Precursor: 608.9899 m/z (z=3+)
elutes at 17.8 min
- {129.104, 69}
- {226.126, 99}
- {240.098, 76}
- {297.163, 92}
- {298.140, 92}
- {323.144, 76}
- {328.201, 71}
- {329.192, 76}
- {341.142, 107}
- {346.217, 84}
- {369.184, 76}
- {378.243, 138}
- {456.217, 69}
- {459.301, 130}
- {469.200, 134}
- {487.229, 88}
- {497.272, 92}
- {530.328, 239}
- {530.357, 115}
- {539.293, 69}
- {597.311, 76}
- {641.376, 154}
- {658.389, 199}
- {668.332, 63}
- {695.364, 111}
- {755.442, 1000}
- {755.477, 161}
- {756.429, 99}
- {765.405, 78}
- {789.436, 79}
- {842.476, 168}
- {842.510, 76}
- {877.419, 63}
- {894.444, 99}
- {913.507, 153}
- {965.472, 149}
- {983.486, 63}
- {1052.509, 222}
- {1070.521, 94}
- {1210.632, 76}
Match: ETQQKPAEASPQAIQAK (99%)
Chemical formula: C77H129N23O28 | Theoretical neutral mass: 1823.9377 Da | Error: +5.5 ppm | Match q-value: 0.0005 | From protein: Integral membrane protein like (B6SMU5) | Protein's organism: Zea mays | Measured neutral mass: 1823.948 Da
Peak annotations:
- {129.104, 69} = y1-H2O
- {226.126, 99} = n/a
- {240.098, 76} = n/a
- {297.163, 92} = n/a
- {298.140, 92} = int PAE
- {323.144, 76} = n/a
- {328.201, 71} = y3-H2O
- {329.192, 76} = y3-NH3
- {341.142, 107} = b3-H2O
- {346.217, 84} = y3
- {369.184, 76} = int PAEA
- {378.243, 138} = n/a
- {456.217, 69} = int PAEAS
- {459.301, 130} = y4
- {469.200, 134} = b4-H2O
- {487.229, 88} = b4
- {497.272, 92} = n/a
- {530.328, 239} = y5
- {530.357, 115} = n/a
- {539.293, 69} = n/a
- {597.311, 76} = b5-H2O
- {641.376, 154} = y6-NH3
- {658.389, 199} = y6
- {668.332, 63} = n/a
- {695.364, 111} = n/a
- {755.442, 1000} = y7
- {755.477, 161} = n/a
- {756.429, 99} = n/a
- {765.405, 78} = b7-H2O
- {789.436, 79} = y15-NH3^2
- {842.476, 168} = y8
- {842.510, 76} = n/a
- {877.419, 63} = n/a
- {894.444, 99} = b8-H2O
- {913.507, 153} = y9
- {965.472, 149} = b9-H2O
- {983.486, 63} = b9
- {1052.509, 222} = b10-H2O
- {1070.521, 94} = b10
- {1210.632, 76} = y12

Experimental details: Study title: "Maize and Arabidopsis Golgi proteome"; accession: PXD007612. Organisms in this study: Arabidopsis thaliana and Zea mays. Proteolysis: trypsin. These spectra were measured on TripleTOF 5600.